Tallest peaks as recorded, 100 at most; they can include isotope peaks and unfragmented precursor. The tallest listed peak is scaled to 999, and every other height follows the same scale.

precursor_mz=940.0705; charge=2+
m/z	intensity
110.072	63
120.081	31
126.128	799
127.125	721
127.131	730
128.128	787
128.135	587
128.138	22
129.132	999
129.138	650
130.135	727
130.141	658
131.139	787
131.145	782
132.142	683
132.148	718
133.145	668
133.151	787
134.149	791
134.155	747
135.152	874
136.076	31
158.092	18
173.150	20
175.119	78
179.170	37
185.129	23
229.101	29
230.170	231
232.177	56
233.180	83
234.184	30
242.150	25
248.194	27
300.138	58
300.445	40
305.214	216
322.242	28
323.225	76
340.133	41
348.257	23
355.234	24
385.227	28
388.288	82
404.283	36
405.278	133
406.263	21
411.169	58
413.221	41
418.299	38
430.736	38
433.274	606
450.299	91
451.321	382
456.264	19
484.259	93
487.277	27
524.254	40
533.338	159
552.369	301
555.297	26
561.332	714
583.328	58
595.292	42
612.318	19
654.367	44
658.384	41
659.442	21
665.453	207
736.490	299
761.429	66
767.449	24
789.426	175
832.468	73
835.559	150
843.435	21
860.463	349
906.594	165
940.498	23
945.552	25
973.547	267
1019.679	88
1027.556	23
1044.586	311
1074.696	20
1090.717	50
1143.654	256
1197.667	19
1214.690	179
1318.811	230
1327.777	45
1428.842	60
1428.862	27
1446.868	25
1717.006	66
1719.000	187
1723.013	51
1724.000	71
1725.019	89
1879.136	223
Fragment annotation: y(1) +K(tmtpro) (451.321), y(2) +T (552.369), y(3) +L (665.453), y(4) +A (736.490), y(5) +V (835.559), y(6) +A (906.594), y(7) +L (1019.679), y(8) +A (1090.717), y(10) +PM (1318.811), y(11) +Q (1446.868), b(1) +(tmtpro)-Q (433.274), b(2) +Q (561.332), b(3) +P (658.384), b(4) +M (789.426), b(5) +A (860.463), b(6) +L (973.547), b(7) +A (1044.586), b(8) +V (1143.654), b(9) +A (1214.690), b(10) +L (1327.777), y(11)-H2O (1428.862), b(5)-NH3 (843.435), b(7)-NH3 (1027.556), b(9)-NH3 (1197.667), a(1) (405.278), a(2) (533.338), a(4) (761.429), a(5) (832.468), a(6) (945.552), precursor (1879.136), int AL (185.129), int PM (229.101), int AVA (242.150), int PMA (300.138), int ALAV (355.234), int PMAL (413.221), int PMALA (484.259), int PMALAV (583.328), tag ion (305.214), reporter ion (126.128), reporter ion (127.125), reporter ion (127.131), reporter ion (128.128), reporter ion (128.135), reporter ion (128.138), reporter ion (129.132), reporter ion (129.138), reporter ion (130.135), reporter ion (130.141), reporter ion (131.139), reporter ion (131.145), reporter ion (132.142), reporter ion (132.148), reporter ion (133.145), reporter ion (133.151), reporter ion (134.149), reporter ion (134.155), reporter ion (135.152)
Best hit: (tmtpro)-QQPMALAVALTK(tmtpro)
Reliability: secure, 99%
Formula: C72[13C]14H149N17[15N]4O22S
Theoretical neutral mass: 1878.1258 Da
Intensity explained: 90%
Bond coverage: 11 of 11
Species: Homo sapiens

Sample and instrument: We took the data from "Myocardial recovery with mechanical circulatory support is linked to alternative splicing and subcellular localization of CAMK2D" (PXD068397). This one is from Homo sapiens. For digestion, trypsin was used. Data were collected on Q Exactive HF-X. Multiply charged fragments may be listed at their singly charged m/z, since the data were charge-deconvoluted.